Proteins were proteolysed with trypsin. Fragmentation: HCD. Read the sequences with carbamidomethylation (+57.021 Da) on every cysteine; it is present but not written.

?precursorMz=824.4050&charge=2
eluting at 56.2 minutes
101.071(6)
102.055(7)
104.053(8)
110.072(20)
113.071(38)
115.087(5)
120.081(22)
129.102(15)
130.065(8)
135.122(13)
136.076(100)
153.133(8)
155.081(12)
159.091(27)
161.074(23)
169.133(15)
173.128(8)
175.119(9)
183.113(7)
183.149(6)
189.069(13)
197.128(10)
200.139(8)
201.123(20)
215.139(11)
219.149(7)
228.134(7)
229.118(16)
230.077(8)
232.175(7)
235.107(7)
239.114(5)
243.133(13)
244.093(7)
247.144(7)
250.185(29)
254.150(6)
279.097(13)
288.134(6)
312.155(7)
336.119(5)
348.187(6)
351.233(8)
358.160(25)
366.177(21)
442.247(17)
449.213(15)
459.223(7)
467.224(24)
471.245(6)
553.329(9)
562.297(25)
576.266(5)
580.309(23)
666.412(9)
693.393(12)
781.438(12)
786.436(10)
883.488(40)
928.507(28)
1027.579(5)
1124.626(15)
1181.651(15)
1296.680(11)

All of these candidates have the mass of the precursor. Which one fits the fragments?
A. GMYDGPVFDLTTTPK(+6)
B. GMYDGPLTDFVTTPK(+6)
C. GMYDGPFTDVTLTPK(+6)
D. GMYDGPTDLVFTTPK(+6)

Option A, GMYDGPVFDLTTTPK(+6). Ion matches (b and y): 12 for A, 8 for B, 8 for C and 8 for D.

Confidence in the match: 99%
Ions assigned:
- 104.053: M immonium
- 120.081: F immonium
- 135.122: y1-H2O
- 136.076: Y immonium
- 153.133: y1
- 161.074: a2
- 189.069: b2
- 232.175: y2-H2O
- 250.185: y2
- 254.150: int GPV
- 336.119: int YDG
- 351.233: y3
- 459.223: int PVFD
- 553.329: y5
- 666.412: y6
- 781.438: y7
- 928.507: y8
- 1027.579: y9
- 1124.626: y10
- 1181.651: y11
- 1296.680: y12